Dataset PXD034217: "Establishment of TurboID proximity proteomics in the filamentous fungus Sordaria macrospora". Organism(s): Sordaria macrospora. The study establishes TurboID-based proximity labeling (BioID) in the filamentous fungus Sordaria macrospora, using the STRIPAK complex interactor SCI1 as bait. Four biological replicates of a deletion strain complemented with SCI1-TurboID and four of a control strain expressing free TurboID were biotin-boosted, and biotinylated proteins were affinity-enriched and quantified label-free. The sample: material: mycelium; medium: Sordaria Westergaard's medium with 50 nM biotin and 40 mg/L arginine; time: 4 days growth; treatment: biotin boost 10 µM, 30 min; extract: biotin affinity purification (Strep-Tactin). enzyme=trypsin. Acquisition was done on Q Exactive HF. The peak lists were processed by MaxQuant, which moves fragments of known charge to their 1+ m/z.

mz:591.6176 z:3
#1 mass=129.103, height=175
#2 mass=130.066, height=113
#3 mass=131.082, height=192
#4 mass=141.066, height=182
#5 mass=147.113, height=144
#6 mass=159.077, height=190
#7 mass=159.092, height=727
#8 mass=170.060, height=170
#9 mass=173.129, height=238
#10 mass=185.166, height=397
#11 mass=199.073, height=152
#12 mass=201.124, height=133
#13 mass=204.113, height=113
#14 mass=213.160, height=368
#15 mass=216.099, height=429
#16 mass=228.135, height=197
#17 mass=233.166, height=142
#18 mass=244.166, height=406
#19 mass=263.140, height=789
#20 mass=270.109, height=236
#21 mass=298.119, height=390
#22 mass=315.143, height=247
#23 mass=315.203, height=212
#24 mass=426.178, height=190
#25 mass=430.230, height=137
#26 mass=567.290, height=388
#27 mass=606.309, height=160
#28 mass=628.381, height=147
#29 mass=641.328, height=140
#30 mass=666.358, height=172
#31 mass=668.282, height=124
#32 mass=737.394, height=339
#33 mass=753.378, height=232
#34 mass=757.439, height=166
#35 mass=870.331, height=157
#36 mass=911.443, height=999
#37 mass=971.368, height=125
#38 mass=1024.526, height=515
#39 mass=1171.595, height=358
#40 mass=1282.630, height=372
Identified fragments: 147.113 [y1+ +K] | 244.166 [y2+ +P] | 315.203 [y3+ +A] | 430.230 [y4+ +D] | 567.290 [y5+ +H] | 666.358 [y6+ +V] | 737.394 [y7+ +A] | 911.443 [y8+ +C(pam)] | 1024.526 [y9+ +L] | 1171.595 [y10+ +F] | 159.077 [b2+ +AS] | 129.103 [y1-H2O+] | 1282.630 [y11-NH3+] | 641.328 [y11-H2O++] | 141.066 [b2-H2O+] | 270.109 [b3-H2O+] | 131.082 [a2+] | 159.092 [Imm-W]
Matches:
- ASEWQFLC(pam)AVHDAPK (90%)
Modified residues: propionamide on C8; Elemental formula: C80H117N21O23S; Monoisotopic mass: 1771.8352 Da; Bonds covered: 11 of 14; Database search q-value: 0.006; Measured neutral mass: 1771.831 Da; Order taken from the database: A1-S2, E3-Q5